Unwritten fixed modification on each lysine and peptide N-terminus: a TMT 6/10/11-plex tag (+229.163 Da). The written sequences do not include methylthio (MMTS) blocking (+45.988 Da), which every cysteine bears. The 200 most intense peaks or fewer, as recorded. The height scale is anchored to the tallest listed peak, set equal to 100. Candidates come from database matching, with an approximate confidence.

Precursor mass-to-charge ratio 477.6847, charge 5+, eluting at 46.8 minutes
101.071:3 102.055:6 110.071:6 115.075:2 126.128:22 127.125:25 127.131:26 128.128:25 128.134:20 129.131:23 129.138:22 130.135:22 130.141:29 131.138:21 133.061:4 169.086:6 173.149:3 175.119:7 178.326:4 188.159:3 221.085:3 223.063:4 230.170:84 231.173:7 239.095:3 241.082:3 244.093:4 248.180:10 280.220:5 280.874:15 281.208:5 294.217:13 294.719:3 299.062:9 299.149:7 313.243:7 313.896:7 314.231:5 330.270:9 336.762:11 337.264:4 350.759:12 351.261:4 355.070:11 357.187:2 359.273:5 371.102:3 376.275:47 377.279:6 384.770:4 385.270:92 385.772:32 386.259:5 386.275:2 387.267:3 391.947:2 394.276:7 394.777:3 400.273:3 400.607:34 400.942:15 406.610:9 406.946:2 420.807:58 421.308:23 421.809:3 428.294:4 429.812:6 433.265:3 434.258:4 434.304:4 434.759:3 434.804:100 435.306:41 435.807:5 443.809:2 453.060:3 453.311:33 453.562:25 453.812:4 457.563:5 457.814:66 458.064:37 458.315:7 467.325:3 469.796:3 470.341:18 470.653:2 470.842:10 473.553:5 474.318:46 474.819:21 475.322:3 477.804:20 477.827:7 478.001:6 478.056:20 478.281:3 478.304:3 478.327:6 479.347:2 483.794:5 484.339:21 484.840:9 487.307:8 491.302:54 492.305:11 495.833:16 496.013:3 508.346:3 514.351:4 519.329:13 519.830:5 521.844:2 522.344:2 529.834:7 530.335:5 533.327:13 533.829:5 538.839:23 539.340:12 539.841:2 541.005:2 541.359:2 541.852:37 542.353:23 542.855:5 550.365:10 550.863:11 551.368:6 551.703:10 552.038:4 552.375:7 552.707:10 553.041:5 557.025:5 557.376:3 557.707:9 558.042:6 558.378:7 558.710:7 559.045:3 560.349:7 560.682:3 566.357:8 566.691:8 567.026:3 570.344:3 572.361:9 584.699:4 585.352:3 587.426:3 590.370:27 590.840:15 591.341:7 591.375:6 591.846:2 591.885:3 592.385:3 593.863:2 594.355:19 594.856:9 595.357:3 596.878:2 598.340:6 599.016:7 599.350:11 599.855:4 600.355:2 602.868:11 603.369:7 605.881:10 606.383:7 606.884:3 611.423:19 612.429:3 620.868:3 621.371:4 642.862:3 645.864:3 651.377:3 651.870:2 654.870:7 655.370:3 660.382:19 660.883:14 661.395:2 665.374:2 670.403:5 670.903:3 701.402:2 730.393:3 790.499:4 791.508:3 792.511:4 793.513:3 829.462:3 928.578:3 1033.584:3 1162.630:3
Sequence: KLS[Phospho]VVDQEKVDK
Posterior probability: 0.99
Alternative assignments: n/a
Theoretical neutral mass: 2383.3899 Da; Error: -1.2 ppm; Share of listed intensity explained: 57%; Bonds covered: 11 of 11; From protein: Beta-enolase (Eno3, P21550); Residues: 81-92
Peak labels:
- 376.275: y1
- 491.302: y2
- 590.370: y3
- 474.318: y4^2+
- 538.839: y5^2+
- 602.868: y6^2+
- 660.382: y7^2+
- 587.426: b1
- 294.217: b1^2+
- 350.759: b2^2+
- 434.258: b3^2+
- 483.794: b4^2+
- 533.327: b5^2+
- 590.840: b6^2+
- 654.870: b7^2+
- 599.016: b9^3+
- 572.361: y3-H2O
- 529.834: y5-H2O^2+
- 593.863: y6-H2O^2+
- 594.355: y6-NH3^2+
- 651.377: y7-H2O^2+
- 651.870: y7-NH3^2+
- 701.402: y8-NH3^2+
- 385.270: b3-H3PO4^2+
- 434.804: b4-H3PO4^2+
- 484.339: b5-H3PO4^2+
- 541.852: b6-H3PO4^2+
- 605.881: b7-H3PO4^2+
- 645.864: b7-H2O^2+
- 670.403: b8-H3PO4^2+
- 244.093: int(DQ)
- 487.307: int(EK)
- 730.393: int(DQEK)
- 101.071: imm(Q)
- 102.055: imm(E)
- 230.170: intact tag
- 126.128: tag reporter
- 127.125: tag reporter
- 127.131: tag reporter
- 128.128: tag reporter
- 128.134: tag reporter
- 129.131: tag reporter
- 129.138: tag reporter
- 130.135: tag reporter
- 130.141: tag reporter
- 131.138: tag reporter
- 231.173: intact tag 13C
- 294.719: b1^2+ 13C
- 351.261: b2^2+ 13C
- 377.279: y1 13C
- 385.772: b3-H3PO4^2+ 13C
- 386.275: b3-H3PO4^2+ 13C2
- 434.759: b3^2+ 13C
- 435.306: b4-H3PO4^2+ 13C
- 435.807: b4-H3PO4^2+ 13C2
- 474.819: y4^2+ 13C
- 475.322: y4^2+ 13C2
- 484.840: b5-H3PO4^2+ 13C
- 492.305: y2 13C
- 530.335: y5-H2O^2+ 13C
- 533.829: b5^2+ 13C
- 539.340: y5^2+ 13C
- 539.841: y5^2+ 13C2
- 542.353: b6-H3PO4^2+ 13C
- 542.855: b6-H3PO4^2+ 13C2
- 591.341: b6^2+ 13C
- 591.375: y3 13C
- 591.846: b6^2+ 13C2
- 594.856: y6-NH3^2+ 13C
- 595.357: y6-NH3^2+ 13C2
- 599.350: b9^3+ 13C
- 603.369: y6^2+ 13C
- 606.383: b7-H3PO4^2+ 13C
- 606.884: b7-H3PO4^2+ 13C2
- 655.370: b7^2+ 13C
- 660.883: y7^2+ 13C
- 670.903: b8-H3PO4^2+ 13C

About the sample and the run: The specimen is from Mus musculus. Conditions of this sample: strain: C57BL/6J; material: quadriceps muscle; extract: TiO2 phosphopeptide enrichment (acetyl-lysine flow-through); sex: female; mixed groups: young, aged, aged + Corylin, pooled reference. Peptides were produced with trypsin as the protease. Mass spectrometer: Orbitrap Fusion Lumos.